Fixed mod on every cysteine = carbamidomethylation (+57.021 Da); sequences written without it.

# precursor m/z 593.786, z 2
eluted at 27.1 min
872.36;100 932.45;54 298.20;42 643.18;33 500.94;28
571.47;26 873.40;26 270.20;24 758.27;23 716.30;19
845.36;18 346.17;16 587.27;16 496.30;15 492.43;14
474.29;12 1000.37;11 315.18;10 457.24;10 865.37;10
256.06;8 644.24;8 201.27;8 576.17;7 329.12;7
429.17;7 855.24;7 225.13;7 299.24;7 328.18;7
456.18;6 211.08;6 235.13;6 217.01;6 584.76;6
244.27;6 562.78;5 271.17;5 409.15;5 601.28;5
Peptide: WKNDFSYAR
Estimated confidence: 99%
Modifications: none
Chemical formula: C55H75N15O15
Matched intensity: 53%
Backbone bonds with an ion: 6 of 8
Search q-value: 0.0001
From protein: SPbeta prophage-derived glycosyltransferase SunS (sunS, O31986)
Protein positions: 112-120
Interpreted peaks: 298.20 -> b(2)-NH3, 315.18 -> b(2), 346.17 -> b(5)^2, 409.15 -> y(3), 429.17 -> b(3), 496.30 -> y(4), 500.94 -> y(8)^2, 584.76 -> prec-H2O^2, 643.18 -> y(5), 644.24 -> y(5) M+1, 758.27 -> y(6), 855.24 -> y(7)-NH3, 872.36 -> y(7), 873.40 -> y(7) M+1, 1000.37 -> y(8)

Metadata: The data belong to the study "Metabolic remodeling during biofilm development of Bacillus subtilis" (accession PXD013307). The sample was obtained from Bacillus subtilis subsp. subtilis NCIB 3610 = ATCC 6051 = DSM 10. Recorded for this sample: strain: NCIB 3610; material: pellicle biofilm cells; time: 32 h. Digest: trypsin. Fragmentation technique: HCD. Low-resolution MS/MS; allow 0.5 m/z on fragment masses.